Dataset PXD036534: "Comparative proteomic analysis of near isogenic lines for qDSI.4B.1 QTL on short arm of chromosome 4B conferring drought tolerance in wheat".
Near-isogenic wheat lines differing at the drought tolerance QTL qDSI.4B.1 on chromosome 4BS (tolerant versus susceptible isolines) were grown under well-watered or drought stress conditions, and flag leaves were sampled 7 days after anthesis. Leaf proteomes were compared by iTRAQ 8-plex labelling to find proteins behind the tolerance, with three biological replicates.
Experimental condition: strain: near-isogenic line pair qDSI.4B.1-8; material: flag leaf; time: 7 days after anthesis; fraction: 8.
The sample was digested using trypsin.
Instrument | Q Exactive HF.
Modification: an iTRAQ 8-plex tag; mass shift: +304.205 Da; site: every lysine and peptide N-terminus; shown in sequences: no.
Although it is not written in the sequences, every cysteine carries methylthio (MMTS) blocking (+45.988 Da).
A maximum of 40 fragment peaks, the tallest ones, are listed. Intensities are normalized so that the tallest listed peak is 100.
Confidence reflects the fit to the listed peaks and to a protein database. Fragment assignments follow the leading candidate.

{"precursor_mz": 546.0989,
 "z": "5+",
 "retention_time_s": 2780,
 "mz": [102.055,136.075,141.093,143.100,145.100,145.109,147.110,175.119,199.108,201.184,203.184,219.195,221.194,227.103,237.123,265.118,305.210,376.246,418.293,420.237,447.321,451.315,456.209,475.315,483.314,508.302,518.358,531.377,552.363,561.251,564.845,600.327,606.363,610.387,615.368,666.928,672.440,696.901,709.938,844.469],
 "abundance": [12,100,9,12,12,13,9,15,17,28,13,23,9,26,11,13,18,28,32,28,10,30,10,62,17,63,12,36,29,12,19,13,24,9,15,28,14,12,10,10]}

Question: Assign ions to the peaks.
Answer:
y1 +K	451.315
y2 +T	552.363
y4 +YE	844.469
b1 +D	420.237
b3++ +YK	508.302
b4++ +L	564.845
b5++ +T	615.368
b6++ +Y	696.901
b5-H2O++	606.363
imm E	102.055
imm Y	136.075
cleaved tag	305.210

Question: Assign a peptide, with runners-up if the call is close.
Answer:
#1 DYKLTYYTPEYETK, 99%